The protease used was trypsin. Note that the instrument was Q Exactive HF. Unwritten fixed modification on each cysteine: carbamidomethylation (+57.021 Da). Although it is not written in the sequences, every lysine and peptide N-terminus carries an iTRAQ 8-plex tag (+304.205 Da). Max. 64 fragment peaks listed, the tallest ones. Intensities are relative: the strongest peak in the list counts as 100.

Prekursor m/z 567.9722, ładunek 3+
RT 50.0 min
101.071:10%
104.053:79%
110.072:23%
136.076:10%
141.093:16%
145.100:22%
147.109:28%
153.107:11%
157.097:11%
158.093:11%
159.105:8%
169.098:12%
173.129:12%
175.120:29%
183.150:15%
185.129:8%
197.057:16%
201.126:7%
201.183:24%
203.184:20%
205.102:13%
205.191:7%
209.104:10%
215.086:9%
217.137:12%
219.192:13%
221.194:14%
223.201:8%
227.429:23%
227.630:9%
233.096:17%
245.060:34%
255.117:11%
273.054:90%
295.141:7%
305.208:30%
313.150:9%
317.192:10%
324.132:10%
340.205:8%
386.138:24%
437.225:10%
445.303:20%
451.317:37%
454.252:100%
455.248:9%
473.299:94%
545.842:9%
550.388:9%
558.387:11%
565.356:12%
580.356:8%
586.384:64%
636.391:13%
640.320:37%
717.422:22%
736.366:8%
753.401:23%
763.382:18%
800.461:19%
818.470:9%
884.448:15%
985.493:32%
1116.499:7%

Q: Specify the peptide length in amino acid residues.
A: Residues: 13.

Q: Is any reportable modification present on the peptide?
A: No.

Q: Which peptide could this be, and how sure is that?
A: PAIMTMLADHAAR, 0.99

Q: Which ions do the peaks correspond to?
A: immonium M = 104.053; immonium H = 110.072; y1-NH3 = 158.093; y1 = 175.120; internal AI = 185.129; internal MT-CO = 205.102; internal HA = 209.104; internal MT-H2O = 215.086; y4^2 = 227.630; internal MT = 233.096; y3 = 317.192; internal ADH = 324.132; y4-NH3 = 437.225; a2 = 445.303; y4 = 454.252; b2 = 473.299; a3 = 558.387; b3 = 586.384; y6 = 640.320; b4 = 717.422; y7-NH3 = 736.366; y7 = 753.401; b5-H2O = 800.461; b5 = 818.470; y8 = 884.448; y9 = 985.493